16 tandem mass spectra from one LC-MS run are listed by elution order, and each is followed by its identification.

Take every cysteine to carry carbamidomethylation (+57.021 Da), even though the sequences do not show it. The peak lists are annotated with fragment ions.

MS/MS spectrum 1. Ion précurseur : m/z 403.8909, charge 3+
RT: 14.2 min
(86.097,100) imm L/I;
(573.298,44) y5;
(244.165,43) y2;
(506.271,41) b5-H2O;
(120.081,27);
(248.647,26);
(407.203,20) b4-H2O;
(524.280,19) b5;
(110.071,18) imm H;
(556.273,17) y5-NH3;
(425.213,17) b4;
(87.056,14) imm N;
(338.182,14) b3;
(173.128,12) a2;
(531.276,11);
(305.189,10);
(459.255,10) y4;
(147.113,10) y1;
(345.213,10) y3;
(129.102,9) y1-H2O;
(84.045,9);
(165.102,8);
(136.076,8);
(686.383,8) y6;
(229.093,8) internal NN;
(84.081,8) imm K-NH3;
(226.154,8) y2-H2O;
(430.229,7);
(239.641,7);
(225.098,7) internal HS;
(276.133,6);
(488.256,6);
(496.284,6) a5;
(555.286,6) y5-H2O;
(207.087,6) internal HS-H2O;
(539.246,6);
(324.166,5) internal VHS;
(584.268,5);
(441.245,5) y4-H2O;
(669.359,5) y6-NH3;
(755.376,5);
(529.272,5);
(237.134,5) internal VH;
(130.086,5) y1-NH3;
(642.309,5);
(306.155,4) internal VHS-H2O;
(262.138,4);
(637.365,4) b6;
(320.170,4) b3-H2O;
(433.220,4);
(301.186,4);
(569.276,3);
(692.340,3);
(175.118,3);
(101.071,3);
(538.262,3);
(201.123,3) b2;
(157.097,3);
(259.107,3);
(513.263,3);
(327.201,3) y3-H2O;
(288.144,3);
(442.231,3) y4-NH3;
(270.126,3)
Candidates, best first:
1) TVHSVINNTPK (99%)
Error: -0.4 ppm | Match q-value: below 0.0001

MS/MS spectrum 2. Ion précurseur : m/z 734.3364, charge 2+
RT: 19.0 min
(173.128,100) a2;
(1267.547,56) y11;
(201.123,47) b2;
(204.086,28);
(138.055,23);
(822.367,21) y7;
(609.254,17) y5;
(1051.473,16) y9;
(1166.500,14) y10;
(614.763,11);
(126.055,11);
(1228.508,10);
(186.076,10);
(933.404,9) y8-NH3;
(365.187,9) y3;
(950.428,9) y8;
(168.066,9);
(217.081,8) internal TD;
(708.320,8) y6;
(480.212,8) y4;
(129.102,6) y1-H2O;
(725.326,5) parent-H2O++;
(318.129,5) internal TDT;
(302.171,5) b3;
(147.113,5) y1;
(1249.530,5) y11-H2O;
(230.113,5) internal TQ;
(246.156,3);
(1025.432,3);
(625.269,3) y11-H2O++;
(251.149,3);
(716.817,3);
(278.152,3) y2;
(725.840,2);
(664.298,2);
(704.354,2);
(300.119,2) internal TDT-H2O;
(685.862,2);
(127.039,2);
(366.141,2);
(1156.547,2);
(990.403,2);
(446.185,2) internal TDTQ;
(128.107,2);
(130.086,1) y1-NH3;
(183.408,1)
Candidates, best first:
1) TVTDTQNVEDSMK (99%)
Error: +1.6 ppm | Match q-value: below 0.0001

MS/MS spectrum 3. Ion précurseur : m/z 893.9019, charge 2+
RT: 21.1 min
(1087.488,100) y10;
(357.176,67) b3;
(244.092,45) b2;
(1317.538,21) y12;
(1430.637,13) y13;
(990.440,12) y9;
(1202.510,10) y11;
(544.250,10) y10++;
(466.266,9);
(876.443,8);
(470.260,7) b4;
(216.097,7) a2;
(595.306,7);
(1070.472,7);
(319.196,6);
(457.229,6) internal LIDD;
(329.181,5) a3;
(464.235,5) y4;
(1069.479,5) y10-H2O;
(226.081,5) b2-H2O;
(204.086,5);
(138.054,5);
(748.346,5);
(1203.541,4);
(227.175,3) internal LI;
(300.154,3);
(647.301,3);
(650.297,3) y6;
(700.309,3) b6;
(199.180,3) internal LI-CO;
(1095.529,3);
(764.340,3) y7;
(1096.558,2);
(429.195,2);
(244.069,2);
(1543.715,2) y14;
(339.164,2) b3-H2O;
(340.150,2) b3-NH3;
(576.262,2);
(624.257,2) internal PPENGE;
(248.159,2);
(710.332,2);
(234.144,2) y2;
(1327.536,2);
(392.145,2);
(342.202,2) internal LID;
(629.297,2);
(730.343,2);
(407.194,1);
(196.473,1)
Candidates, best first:
1) NELIDDPPENGETESK (99%)
Error: -0.7 ppm | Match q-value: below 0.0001

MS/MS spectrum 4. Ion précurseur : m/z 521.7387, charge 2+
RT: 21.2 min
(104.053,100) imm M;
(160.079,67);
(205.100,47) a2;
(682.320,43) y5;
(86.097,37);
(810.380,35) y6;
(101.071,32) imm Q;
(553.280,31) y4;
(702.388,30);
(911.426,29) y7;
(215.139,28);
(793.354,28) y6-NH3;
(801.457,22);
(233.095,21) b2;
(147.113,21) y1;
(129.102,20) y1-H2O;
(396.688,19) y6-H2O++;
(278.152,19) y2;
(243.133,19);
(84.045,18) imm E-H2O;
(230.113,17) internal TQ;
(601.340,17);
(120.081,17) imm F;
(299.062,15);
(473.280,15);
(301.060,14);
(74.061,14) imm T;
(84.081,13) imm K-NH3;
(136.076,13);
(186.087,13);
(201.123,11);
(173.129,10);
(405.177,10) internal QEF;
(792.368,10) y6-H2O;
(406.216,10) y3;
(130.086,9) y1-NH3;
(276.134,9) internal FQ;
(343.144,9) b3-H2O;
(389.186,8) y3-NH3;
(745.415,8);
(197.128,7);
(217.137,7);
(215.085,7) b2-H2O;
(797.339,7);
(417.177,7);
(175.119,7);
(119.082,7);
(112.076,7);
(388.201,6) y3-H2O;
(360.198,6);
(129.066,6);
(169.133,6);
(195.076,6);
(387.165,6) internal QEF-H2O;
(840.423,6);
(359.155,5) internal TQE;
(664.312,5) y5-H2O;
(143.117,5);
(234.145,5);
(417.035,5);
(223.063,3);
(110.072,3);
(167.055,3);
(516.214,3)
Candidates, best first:
1) MTQEFQMK (99%)
Error: +0.5 ppm | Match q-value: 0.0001
Further peaks fit a co-eluting peptide: EIVTQLNAR [z=2] - y1 175.119, b2 243.133, y3 360.198, y4 473.280, y5 601.340, y6 702.388, y7 801.457

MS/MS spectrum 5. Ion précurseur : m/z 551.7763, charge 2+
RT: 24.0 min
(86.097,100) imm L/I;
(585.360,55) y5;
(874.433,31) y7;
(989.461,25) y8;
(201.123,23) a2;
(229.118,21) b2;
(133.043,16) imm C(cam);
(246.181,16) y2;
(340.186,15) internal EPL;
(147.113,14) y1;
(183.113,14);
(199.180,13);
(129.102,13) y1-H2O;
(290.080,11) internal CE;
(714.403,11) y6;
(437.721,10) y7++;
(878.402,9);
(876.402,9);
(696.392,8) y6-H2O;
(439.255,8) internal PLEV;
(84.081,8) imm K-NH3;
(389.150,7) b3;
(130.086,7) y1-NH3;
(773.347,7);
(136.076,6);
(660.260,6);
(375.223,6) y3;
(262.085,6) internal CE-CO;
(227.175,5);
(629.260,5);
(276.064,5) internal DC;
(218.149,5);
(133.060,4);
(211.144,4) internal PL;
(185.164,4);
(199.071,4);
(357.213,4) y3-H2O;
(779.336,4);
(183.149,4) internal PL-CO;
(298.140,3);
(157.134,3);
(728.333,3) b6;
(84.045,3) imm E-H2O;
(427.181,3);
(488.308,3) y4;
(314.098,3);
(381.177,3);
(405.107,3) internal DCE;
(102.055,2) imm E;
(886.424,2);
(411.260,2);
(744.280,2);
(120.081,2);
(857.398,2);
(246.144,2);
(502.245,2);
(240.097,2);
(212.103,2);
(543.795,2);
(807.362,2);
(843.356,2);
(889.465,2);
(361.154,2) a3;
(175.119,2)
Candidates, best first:
1) LDCEPLEVK (99%)
Error: +0.4 ppm | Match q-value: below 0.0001

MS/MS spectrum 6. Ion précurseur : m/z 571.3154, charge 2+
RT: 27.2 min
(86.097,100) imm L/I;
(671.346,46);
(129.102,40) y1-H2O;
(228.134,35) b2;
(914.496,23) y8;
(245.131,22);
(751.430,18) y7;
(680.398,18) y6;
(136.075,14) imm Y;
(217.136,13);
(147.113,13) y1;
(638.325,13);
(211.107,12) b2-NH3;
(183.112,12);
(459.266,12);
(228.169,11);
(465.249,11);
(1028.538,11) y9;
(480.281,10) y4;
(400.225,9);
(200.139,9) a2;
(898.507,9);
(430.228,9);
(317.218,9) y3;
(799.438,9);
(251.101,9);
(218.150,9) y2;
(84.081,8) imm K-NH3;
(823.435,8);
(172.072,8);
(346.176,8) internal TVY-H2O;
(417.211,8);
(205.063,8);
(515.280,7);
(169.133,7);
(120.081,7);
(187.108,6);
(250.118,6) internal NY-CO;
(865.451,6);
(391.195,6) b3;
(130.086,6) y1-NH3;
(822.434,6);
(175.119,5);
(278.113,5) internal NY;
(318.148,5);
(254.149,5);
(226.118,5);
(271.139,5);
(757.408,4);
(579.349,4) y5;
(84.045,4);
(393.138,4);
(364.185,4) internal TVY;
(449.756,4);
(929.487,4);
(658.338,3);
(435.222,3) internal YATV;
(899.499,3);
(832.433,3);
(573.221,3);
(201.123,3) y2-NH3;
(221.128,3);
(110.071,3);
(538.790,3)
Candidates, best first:
1) INYATVYVAK (99%)
Error: -1.5 ppm | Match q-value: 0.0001

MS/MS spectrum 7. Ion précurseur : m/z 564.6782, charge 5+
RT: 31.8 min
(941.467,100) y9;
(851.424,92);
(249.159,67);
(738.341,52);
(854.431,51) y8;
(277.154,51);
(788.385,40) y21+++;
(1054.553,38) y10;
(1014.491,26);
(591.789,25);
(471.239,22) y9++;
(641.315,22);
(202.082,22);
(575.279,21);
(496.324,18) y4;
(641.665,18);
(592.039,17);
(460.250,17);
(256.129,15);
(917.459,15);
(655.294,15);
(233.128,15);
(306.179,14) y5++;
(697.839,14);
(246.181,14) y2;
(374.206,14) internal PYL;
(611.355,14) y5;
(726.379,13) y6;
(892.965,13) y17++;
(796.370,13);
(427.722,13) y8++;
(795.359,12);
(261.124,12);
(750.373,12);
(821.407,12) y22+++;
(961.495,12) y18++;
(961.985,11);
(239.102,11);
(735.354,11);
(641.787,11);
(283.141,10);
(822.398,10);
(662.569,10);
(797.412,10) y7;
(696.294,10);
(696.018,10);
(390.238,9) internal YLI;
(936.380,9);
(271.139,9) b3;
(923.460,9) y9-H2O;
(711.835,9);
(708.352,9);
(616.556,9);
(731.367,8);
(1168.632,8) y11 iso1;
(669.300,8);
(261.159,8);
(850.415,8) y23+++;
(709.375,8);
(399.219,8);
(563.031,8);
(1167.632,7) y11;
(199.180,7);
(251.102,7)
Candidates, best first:
1) GVNSVDYYHGGDKPYLISGADDHLVK (99%)
Error: -0.6 ppm | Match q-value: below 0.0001

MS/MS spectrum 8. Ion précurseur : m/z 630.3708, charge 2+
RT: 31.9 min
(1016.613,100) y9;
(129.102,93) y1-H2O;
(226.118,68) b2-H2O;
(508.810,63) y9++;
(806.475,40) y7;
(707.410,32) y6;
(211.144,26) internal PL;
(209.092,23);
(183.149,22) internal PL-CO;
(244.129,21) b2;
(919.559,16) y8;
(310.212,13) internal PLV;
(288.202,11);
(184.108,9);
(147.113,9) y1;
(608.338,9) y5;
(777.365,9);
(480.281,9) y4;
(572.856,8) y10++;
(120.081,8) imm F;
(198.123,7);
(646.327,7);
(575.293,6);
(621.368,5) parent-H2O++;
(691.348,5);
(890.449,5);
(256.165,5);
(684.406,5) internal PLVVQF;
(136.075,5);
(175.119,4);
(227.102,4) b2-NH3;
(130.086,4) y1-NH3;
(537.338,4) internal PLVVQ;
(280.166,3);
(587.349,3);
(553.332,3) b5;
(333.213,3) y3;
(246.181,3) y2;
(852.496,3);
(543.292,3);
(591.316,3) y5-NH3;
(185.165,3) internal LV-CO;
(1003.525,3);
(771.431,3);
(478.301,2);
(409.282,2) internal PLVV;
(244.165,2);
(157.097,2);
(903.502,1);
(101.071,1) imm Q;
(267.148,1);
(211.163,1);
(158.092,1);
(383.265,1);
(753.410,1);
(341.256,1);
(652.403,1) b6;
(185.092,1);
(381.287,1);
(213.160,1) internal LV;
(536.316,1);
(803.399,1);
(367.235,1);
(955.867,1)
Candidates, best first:
1) DKPLVVQFSVK (99%)
Error: -1.2 ppm | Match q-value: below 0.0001

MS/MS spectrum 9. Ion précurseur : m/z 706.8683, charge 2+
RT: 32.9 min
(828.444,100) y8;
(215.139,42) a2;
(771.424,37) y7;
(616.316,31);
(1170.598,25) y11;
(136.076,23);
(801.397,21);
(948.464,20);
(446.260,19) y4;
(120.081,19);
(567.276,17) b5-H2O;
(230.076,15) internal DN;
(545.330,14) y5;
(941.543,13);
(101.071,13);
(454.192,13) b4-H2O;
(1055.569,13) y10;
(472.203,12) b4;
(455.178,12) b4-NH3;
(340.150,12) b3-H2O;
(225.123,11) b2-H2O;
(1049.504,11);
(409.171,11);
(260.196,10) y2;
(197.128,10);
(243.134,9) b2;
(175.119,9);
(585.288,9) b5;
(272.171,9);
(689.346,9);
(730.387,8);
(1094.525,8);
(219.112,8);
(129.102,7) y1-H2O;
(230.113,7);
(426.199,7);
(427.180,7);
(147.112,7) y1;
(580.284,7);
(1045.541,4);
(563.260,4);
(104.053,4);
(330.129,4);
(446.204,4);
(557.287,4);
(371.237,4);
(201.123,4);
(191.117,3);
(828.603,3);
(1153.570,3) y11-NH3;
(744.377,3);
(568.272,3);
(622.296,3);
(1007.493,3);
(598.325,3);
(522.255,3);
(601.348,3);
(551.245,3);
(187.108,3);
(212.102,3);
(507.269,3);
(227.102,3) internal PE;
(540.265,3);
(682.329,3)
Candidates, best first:
1) EIDNLGPEVGELK (99%)
Error: +1.8 ppm | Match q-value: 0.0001

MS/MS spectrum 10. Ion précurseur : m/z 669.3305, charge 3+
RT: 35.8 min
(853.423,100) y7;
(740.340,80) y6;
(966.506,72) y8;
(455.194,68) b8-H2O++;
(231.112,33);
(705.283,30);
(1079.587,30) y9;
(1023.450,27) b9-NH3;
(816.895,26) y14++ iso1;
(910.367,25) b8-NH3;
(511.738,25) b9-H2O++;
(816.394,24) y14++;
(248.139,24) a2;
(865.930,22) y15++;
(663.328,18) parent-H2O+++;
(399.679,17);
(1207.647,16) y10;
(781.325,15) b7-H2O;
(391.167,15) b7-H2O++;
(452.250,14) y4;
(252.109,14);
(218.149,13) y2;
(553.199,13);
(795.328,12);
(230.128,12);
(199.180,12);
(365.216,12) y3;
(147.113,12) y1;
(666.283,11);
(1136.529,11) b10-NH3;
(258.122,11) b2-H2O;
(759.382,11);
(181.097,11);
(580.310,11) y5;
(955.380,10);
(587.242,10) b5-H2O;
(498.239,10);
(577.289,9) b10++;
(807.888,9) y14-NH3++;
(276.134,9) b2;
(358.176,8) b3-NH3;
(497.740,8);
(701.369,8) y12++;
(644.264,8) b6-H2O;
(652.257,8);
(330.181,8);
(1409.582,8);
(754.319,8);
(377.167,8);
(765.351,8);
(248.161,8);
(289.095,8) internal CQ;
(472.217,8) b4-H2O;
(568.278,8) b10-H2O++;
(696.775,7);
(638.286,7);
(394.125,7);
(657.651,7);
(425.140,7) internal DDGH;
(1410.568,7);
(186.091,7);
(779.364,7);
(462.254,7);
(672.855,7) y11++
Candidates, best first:
1) QFVDDGHQIILCQSFAK (99%)
Error: -1.5 ppm | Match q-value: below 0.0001

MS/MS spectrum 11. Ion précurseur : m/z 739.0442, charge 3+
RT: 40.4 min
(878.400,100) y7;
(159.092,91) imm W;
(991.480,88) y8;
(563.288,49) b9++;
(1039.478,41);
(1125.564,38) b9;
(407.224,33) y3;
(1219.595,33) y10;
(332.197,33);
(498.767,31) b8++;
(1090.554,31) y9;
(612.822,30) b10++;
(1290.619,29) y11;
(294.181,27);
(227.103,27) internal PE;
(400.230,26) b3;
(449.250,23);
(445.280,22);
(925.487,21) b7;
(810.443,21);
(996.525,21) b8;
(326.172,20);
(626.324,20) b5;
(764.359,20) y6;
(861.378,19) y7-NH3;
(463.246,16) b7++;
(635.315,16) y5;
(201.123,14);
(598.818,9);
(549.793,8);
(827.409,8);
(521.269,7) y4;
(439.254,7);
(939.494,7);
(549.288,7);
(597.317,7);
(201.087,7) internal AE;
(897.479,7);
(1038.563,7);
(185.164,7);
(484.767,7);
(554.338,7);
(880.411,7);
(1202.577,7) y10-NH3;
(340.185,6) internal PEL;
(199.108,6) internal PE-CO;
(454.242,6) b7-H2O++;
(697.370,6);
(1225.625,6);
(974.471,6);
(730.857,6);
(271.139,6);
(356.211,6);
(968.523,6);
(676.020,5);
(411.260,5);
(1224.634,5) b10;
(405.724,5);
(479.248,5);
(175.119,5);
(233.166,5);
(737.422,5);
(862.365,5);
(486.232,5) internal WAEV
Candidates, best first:
1) RKDPELWAEVLNENNPYK (99%)
Error: +1.7 ppm | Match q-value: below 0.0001

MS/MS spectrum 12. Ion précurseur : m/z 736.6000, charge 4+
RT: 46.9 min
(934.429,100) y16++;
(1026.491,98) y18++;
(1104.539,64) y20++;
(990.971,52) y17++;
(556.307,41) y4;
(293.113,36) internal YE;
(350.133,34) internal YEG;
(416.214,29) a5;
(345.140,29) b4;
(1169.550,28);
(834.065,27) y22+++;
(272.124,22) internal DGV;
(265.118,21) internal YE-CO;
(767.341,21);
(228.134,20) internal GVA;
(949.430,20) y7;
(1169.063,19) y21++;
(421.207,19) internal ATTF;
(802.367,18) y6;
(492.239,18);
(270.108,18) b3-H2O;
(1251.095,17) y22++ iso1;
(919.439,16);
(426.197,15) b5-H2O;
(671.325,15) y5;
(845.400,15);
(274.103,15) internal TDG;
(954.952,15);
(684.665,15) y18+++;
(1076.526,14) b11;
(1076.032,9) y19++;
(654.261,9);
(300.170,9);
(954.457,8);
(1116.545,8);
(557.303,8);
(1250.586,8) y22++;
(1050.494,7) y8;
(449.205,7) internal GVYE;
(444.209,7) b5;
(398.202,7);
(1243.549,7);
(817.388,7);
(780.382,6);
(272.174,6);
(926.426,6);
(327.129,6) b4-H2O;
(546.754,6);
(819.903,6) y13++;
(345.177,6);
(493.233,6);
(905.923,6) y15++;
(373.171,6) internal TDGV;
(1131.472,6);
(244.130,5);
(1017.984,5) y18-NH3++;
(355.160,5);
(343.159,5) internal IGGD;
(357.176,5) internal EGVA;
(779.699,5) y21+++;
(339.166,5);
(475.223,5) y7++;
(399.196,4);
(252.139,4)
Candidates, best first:
1) ATDGVYEGVAIGGDRYPATTFMDHIMR (99%)
Error: +0.6 ppm | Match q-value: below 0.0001

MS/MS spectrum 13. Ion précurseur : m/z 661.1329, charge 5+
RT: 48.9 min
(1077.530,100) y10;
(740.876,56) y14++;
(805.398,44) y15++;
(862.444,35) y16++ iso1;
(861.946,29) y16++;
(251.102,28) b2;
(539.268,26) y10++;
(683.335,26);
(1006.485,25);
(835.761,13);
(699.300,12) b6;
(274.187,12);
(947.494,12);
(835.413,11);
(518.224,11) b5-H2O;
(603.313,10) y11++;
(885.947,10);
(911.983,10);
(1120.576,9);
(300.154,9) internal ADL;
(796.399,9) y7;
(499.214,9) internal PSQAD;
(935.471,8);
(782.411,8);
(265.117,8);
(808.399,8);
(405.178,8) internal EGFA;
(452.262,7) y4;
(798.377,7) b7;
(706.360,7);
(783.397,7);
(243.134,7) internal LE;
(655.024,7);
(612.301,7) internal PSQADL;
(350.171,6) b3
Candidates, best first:
1) SYVEGYVPSQADLAVLEGFAKPPSDQTPHAK (90%)
Error: -0.7 ppm | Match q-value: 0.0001

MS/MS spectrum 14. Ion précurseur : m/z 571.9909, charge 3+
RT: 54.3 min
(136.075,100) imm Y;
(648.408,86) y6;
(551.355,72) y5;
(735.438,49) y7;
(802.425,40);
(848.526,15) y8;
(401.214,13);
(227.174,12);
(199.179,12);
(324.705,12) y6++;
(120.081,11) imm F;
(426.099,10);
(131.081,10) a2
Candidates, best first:
1) ASGLFNLYISPPPLPK (90%)
Error: +0.4 ppm | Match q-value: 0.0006

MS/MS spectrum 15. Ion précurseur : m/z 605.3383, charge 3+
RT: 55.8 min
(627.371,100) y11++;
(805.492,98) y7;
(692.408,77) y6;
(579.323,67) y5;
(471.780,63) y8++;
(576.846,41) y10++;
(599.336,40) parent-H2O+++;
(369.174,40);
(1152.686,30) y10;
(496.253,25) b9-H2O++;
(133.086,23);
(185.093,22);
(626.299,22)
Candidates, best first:
1) QTTMVTPLHLLLFGSR (90%)
Error: +0.6 ppm | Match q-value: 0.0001

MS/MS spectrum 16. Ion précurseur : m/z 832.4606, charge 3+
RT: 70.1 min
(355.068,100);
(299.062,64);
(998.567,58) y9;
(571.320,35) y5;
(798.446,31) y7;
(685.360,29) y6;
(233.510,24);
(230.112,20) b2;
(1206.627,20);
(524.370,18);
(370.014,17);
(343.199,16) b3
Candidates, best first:
1) TQLINMANVLQSAISIINPNVNK (90%)
Error: +0.9 ppm | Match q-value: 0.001

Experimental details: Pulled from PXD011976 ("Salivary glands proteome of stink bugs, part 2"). The sample analysed here came from Nezara viridula. The sample: material: salivary glands; sex and stage: mature female; extract: soluble protein extract, trypsin digest. Digest: trypsin. Spectra from Q Exactive Plus.